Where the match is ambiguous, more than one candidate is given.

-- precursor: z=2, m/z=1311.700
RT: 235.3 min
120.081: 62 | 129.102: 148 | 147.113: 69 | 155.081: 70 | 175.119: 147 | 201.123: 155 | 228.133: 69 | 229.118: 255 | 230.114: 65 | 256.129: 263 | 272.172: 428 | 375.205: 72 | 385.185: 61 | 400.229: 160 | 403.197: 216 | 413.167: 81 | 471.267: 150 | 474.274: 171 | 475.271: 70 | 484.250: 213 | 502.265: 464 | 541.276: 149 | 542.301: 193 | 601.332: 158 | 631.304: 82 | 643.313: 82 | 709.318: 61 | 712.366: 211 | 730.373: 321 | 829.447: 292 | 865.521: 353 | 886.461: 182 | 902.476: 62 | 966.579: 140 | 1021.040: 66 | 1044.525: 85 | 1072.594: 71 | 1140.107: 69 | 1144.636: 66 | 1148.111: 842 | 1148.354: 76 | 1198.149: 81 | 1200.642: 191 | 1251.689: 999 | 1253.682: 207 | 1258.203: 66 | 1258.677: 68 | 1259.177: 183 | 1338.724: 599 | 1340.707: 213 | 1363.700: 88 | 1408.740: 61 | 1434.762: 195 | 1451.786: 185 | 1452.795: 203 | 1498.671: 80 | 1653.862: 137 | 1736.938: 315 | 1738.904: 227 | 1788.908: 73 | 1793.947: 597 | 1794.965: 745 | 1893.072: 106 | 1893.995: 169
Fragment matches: 175.12 (y1), 272.17 (y2), 400.23 (y3), 471.27 (y4), 542.30 (y5), 865.52 (y8), 966.58 (y9), 1251.69 (y12), 1338.72 (y13), 1451.79 (y14), 1736.94 (y17), 1793.95 (y18), 1148.11 (y23++), 229.12 (b2), 730.37 (b7), 829.45 (b8), 886.46 (b9), 1434.76 (y14-NH3), 712.37 (b7-H2O), 201.12 (a2), 155.08 (internal-PG), 256.13 (internal-PGT), 403.20 (internal-PGTF), 502.27 (internal-PGTFV), 120.08 (immonium F), 1452.80 (y14 isotope), 1794.97 (y18 isotope)
Matches:
1) VEVPGTFVGPSTLSPGMTPLLAAQPR (99%)
Modifications: none; Explained intensity: 69%; Protein match: Sal-like protein 4 (SALL4, Q9UJQ4); Protein positions: 839-864; Organism: Homo sapiens; Precursor neutral mass: 2621.385 Da; Stretches of unproven order: V1-E2, P4-F7, P10-T12, P15-M17, P19-L21

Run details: organism=Homo sapiens. Recorded for this sample: material: cell line; strain: A2780. Proteins were subjected to digestion with trypsin. The experiment used HCD for fragmentation.